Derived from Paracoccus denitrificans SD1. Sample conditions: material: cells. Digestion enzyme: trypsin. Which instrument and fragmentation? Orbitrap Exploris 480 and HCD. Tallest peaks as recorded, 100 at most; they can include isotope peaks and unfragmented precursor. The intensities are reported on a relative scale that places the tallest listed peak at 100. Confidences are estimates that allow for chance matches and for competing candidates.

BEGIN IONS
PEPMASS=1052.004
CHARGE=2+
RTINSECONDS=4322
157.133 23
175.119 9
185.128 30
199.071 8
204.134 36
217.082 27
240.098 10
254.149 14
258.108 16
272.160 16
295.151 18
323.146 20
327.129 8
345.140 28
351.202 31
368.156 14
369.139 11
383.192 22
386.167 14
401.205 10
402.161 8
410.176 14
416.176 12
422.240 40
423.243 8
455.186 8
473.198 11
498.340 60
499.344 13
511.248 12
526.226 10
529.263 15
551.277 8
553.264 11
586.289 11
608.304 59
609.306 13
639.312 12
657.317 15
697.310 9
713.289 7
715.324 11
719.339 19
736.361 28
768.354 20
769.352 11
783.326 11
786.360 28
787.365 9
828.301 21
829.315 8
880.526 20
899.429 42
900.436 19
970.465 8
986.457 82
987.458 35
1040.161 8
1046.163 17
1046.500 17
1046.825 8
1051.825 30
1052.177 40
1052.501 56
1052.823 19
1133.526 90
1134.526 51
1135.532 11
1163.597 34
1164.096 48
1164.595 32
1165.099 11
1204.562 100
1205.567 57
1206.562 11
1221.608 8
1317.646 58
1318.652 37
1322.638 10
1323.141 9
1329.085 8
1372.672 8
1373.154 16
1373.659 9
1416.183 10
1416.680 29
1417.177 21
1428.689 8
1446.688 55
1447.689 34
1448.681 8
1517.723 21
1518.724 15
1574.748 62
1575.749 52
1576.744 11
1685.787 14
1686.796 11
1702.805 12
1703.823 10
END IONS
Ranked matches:
* ALSEQGAELAFSYQGEAFGK | 99%
Molecular formula: C94H139N23O32
Calculated monoisotopic mass: 2101.9956 Da
Explained intensity: 59%
Protein match: Enoyl-[acyl-carrier-protein] reductase [NADH] (Pden_1651, A1B2K4)
Location: 28-47
Observed mass: 2101.993 Da
Stretches of unproven order: A1-L2, L9-A10, G19-K20
Matched peaks: 157.133 (a_2+), 185.128 (b_2+), 199.071 (internal-SE-H2O), 204.134 (y_2+), 217.082 (internal-SE), 240.098 (internal-EQ-H2O), 254.149 (b_3-H2O+), 258.108 (internal-EQ), 272.160 (b_3+), 327.129 (internal-SEQ-H2O), 345.140 (internal-SEQ), 351.202 (y_3+), 383.192 (b_4-H2O+), 386.167 (internal-EQGA), 401.205 (b_4+), 402.161 (internal-SEQG), 422.240 (y_4+), 423.243 (y_4+ M+1), 511.248 (b_5-H2O+), 526.226 (internal-FSYQ), 529.263 (b_5+), 551.277 (y_5+), 608.304 (y_6+), 609.306 (y_6+ M+1), 639.312 (b_7-H2O+), 657.317 (b_7+), 719.339 (y_7-NH3+), 736.361 (y_7+), 768.354 (b_8-H2O+), 769.352 (b_8-H2O+ M+1), 786.360 (b_8+), 787.365 (b_8+ M+1), 899.429 (y_8+), 900.436 (y_8+ M+1), 986.457 (y_9+), 987.458 (y_9+ M+1), 1133.526 (y_10+), 1134.526 (y_10+ M+1), 1135.532 (y_10+ M+2), 1317.646 (y_12+), 1318.652 (y_12+ M+1), 1428.689 (y_13-H2O+), 1446.688 (y_13+), 1447.689 (y_13+ M+1), 1448.681 (y_13+ M+2), 1517.723 (y_14+), 1518.724 (y_14+ M+1), 1574.748 (y_15+), 1575.749 (y_15+ M+1), 1576.744 (y_15+ M+2), 1685.787 (y_16-NH3+), 1686.796 (y_16-NH3+ M+1), 1702.805 (y_16+), 1703.823 (y_16+ M+1)